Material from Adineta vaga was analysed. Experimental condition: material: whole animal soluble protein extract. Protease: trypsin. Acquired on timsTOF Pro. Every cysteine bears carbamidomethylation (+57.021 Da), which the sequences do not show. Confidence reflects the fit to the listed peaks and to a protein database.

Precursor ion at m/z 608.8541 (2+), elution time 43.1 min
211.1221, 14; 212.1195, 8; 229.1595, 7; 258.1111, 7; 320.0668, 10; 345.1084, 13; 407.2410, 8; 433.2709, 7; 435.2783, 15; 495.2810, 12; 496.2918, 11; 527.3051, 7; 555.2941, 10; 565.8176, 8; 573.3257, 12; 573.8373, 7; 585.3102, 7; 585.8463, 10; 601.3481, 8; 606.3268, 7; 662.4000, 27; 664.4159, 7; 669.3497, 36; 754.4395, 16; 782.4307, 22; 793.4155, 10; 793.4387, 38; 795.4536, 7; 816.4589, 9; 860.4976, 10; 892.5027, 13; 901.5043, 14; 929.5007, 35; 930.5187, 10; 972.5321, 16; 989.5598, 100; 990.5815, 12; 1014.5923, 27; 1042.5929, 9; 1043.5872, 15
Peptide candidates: {"ARPVMGGLFIR": "uncertain, 50%", "ARPVMGGIFIR": "uncertain, 50%"}
These differ only by I and L, which have the same mass.
What each peak is (top candidate):
211.1221, 14 b_2-NH3; 212.1195, 8 none; 229.1595, 7 none; 258.1111, 7 none; 320.0668, 10 none; 345.1084, 13 none; 407.2410, 8 b_4-NH3; 433.2709, 7 none; 435.2783, 15 y_3; 495.2810, 12 y_9^2+; 496.2918, 11 none; 527.3051, 7 none; 555.2941, 10 internal-PVMGGL; 565.8176, 8 none; 573.3257, 12 y_10^2+; 573.8373, 7 none; 585.3102, 7 none; 585.8463, 10 none; 601.3481, 8 none; 606.3268, 7 none; 662.4000, 27 y_6; 664.4159, 7 none; 669.3497, 36 b_7; 754.4395, 16 a_8; 782.4307, 22 b_8; 793.4155, 10 none; 793.4387, 38 y_7; 795.4536, 7 none; 816.4589, 9 none; 860.4976, 10 none; 892.5027, 13 y_8; 901.5043, 14 a_9; 929.5007, 35 b_9; 930.5187, 10 none; 972.5321, 16 y_9-NH3; 989.5598, 100 y_9; 990.5815, 12 none; 1014.5923, 27 a_10; 1042.5929, 9 b_10; 1043.5872, 15 none